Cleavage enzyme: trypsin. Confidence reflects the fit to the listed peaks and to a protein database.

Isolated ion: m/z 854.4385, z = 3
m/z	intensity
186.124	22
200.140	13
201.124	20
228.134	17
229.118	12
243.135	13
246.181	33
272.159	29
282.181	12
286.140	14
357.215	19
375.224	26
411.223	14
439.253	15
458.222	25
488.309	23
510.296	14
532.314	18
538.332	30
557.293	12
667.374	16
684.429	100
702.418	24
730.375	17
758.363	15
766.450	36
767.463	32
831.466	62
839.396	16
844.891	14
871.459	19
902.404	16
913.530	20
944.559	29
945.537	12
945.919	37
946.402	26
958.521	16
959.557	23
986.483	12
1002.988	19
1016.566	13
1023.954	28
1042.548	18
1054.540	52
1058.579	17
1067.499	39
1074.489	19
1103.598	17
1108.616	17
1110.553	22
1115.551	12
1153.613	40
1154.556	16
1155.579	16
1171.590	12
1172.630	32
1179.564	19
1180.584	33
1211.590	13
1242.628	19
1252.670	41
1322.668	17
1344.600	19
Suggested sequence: AGKPAIEVFEEAM[Oxidation]NNIM[Oxidation]PVLEVK
Confidence in the match: 99%
Runners-up: none in contention
Mods: oxidation on M13 and oxidation on M17
Formula: C113H185N27O36S2
Theoretical neutral mass: 2560.2917 Da
Mass error: +0.8 ppm
Bonds covered: 15 of 22
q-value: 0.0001
Measured neutral mass: 2560.294 Da
Explained peaks: y2 = 246.18, int(PAI) = 282.18, y3-H2O = 357.22, y3 = 375.22, int(PAIE) = 411.22, int(PVLE) = 439.25, y4 = 488.31, b6 = 538.33, b7 = 667.37, y6 = 684.43, b8 = 766.45, y7-CH4SO = 767.46, y7 = 831.47, b9 = 913.53, y8 = 944.56, b10 = 1042.55, y9 = 1058.58, b11-NH3 = 1154.56, b11 = 1171.59, y10 = 1172.63, b12 = 1242.63